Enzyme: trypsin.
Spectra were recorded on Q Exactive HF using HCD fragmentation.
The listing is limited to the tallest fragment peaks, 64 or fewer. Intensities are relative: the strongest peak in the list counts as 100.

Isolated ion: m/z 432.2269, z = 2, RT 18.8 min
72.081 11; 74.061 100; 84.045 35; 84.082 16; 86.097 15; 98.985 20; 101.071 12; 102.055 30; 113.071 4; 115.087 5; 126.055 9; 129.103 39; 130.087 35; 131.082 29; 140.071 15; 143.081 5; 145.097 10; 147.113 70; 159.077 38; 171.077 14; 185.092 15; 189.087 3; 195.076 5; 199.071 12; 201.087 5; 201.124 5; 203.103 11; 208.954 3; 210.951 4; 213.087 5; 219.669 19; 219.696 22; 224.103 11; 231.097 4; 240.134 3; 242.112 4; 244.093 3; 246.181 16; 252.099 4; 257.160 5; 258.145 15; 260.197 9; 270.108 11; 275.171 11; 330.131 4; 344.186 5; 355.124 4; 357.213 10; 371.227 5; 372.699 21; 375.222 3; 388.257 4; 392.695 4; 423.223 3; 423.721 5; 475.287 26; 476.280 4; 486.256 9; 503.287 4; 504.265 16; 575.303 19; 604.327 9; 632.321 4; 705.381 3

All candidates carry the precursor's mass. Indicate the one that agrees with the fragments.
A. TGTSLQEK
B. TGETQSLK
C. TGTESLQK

Choice C (TGTESLQK). Ion types: b and y; matched: 4 for A, 5 for B and 7 for C.

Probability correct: 99%
Fragment matches: 147.113 (y1), 275.171 (y2), 388.257 (y3), 475.287 (y4), 604.327 (y5), 705.381 (y6), 159.077 (b2), 129.103 (y1-H2O), 130.087 (y1-NH3), 257.160 (y2-H2O), 258.145 (y2-NH3), 371.227 (y3-NH3), 344.186 (y6-H2O++), 372.699 (y7-H2O++), 242.112 (b3-H2O), 74.061 (a1), 131.082 (a2), 423.223 (p-H2O++), 423.721 (p-NH3++), 201.124 (int SL), 203.103 (int TE-CO), 213.087 (int TE-H2O), 231.097 (int TE), 84.045 (Imm-E-H2O), 84.082 (Imm-K-NH3), 86.097 (Imm-L/I), 101.071 (Imm-Q), 102.055 (Imm-E)